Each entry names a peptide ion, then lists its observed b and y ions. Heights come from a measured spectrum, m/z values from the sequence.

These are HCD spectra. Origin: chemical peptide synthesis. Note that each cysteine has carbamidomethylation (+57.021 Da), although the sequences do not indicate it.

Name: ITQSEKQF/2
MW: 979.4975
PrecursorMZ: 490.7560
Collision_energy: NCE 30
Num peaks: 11
166.0863 77 y1
215.1390 100 b2
294.1448 12 y2
383.6901 22 y6²⁺
422.2398 31 y3
434.2140 19 y7²⁺
551.2824 17 y4
638.3144 85 y5
766.3730 87 y6
815.4258 21 b7
867.4207 98 y7

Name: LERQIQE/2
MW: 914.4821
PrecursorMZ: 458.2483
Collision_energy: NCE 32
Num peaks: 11
148.0604 32 y1
243.1339 12 b2
264.1505 13 b4²⁺
276.1190 9 y2
320.6925 7 b5²⁺
399.2350 29 b3
527.2936 100 b4
640.3777 84 b5
673.3628 27 y5
768.4363 29 b6
802.4053 25 y6

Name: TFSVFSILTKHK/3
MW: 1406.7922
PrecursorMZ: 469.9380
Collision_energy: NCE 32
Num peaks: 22
147.1128 28 y1
249.1234 60 b2
257.1608 3 y4²⁺
284.1717 77 y2
313.7029 8 y5²⁺
336.1554 12 b3
370.2449 10 y6²⁺
412.2667 23 y3
413.7609 23 y7²⁺
487.2951 93 y8²⁺
513.3143 73 y4
536.8293 20 y9²⁺
580.3453 88 y10²⁺
582.2922 1 b5
626.3984 100 y5
653.8795 18 y11²⁺
669.3243 1 b6
739.4825 36 y6
826.5145 88 y7
973.5829 85 y8
1072.6514 3 y9
1159.6833 2 y10

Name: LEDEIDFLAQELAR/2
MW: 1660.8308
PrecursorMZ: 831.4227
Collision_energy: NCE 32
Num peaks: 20
175.1190 15 y1
243.1339 37 b2
246.1561 11 y2
358.1609 49 b3
359.2401 11 y3
487.2035 32 b4
488.2827 13 y4
600.2875 5 b5
616.3413 22 y5
687.3784 65 y6
715.3145 4 b6
800.4625 43 y7
862.3829 3 b7
947.5309 49 y8
1046.5040 2 b9
1062.5579 100 y9
1175.6418 30 y10
1304.6844 10 y11
1419.7114 27 y12
1548.7540 2 y13

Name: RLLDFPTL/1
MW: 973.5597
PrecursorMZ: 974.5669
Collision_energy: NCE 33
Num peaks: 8
233.1496 1 y2
270.1924 2 b2
330.2024 8 y3
383.2765 4 b3
477.2708 2 y4
498.3035 100 b4
645.3719 11 b5
843.4723 3 b7

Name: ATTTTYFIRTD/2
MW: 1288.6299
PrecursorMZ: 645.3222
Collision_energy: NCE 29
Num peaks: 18
173.0921 27 b2
235.0925 8 y2
274.1397 3 b3
375.1874 3 b4
391.1936 39 y3
407.7083 2 y6²⁺
458.2322 15 y7²⁺
476.2351 2 b5
504.2776 32 y4
559.2798 1 y9²⁺
609.8037 2 y10²⁺
651.3461 83 y5
814.4094 100 y6
915.4570 82 y7
1016.5048 51 y8
1055.5520 6 b9
1117.5524 40 y9
1218.6001 1 y10

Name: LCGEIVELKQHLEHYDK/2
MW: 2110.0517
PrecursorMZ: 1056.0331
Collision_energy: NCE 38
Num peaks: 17
147.1128 16 y1
262.1397 22 y2
274.1220 80 b2
331.1435 42 b3
425.2031 44 y3
460.1860 100 b4
562.2620 46 y4
573.2701 9 b5
691.3046 25 y5
801.3811 9 b7
804.3887 27 y6
941.4476 34 y7
1069.5061 17 y8
1197.6011 18 y9
1310.6852 15 y10
1439.7278 14 y11
1538.7961 9 y12

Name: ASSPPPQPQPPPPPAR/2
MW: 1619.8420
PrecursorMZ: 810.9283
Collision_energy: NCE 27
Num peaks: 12
537.3143 2 y5
591.3250 2 y11²⁺
634.3671 2 y6
639.8513 13 y12²⁺
665.3253 5 b7
688.3777 100 y13²⁺
731.4199 16 y7
731.8937 14 y14²⁺
890.4366 5 b9
956.5312 16 y9
1181.6426 6 y11
1278.6953 7 y12

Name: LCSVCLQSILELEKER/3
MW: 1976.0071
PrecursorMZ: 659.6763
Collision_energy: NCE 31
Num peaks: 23
175.1190 8 y1
274.1220 41 b2
304.1616 4 y2
337.6952 1 y5²⁺
361.1540 7 b3
432.2565 8 y3
458.7585 5 y7²⁺
460.2224 5 b4
558.8166 3 y9²⁺
561.2991 11 y4
622.8459 8 y10²⁺
674.3832 13 y5
679.3879 17 y11²⁺
759.4033 57 y12²⁺
803.4258 23 y6
808.9374 23 y13²⁺
852.4535 100 y14²⁺
916.5098 41 y7
932.4688 28 y15²⁺
1029.5939 8 y8
1116.6259 27 y9
1244.6844 17 y10
1357.7686 7 y11

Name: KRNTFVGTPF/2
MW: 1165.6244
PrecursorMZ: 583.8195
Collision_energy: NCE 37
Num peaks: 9
166.0863 3 y1
263.1390 100 y2
285.2033 2 b2
364.1867 2 y3
500.2939 1 b4
647.3624 5 b5
746.4308 7 b6
803.4523 8 b7
904.4999 10 b8

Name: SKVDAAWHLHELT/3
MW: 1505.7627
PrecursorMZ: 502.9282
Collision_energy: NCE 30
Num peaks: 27
120.0655 45 y1
216.1343 38 b2
233.1496 17 y2
315.2027 9 b3
362.1922 3 y3
375.2007 4 y6²⁺
430.2296 9 b4
448.2247 5 b8²⁺
468.2403 8 y7²⁺
499.2511 17 y4
501.2667 4 b5
504.7667 3 b9²⁺
539.2775 8 y9²⁺
572.3038 10 b6
573.2961 49 b10²⁺
596.7909 12 y10²⁺
612.3351 7 y5
637.8174 100 b11²⁺
646.3251 29 y11²⁺
694.3595 12 b12²⁺
749.3940 10 y6
758.3832 4 b7
895.4421 3 b8
935.4734 5 y7
1006.5105 2 y8
1008.5261 6 b9
1077.5476 3 y9